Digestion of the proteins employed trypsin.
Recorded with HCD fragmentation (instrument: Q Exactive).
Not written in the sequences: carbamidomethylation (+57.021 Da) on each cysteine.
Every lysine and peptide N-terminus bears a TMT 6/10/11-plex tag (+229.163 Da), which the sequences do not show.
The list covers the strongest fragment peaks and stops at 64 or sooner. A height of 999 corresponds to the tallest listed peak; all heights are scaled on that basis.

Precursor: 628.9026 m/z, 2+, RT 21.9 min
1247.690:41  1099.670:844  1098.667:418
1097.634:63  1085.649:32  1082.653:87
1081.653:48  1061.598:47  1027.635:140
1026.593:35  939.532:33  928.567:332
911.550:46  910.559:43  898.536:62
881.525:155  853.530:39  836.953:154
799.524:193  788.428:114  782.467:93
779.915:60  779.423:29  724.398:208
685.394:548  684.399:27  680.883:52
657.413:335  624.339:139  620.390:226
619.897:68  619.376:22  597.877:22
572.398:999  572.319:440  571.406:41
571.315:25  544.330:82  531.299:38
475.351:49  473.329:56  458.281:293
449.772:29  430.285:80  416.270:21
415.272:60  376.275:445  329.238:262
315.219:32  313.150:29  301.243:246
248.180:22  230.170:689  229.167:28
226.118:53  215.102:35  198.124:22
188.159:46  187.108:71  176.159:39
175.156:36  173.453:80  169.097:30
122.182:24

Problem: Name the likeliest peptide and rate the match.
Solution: VENLPVK
Certainty: highly likely, 95%

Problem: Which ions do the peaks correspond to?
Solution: 230.170 [whole tag] | 301.243 [a1] | 329.238 [b1] | 376.275 [y1] | 430.285 [a2] | 458.281 [b2] | 475.351 [y2] | 544.330 [a3] | 572.319 [b3] | 572.398 [y3] | 619.897 [precursor-H2O 2+] | 620.390 [precursor-NH3 2+] | 782.467 [b5] | 799.524 [y5] | 853.530 [a6] | 881.525 [b6] | 910.559 [y6-H2O] | 911.550 [y6-NH3] | 928.567 [y6]

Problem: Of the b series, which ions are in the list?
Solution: b1, b2, b3, b5 and b6.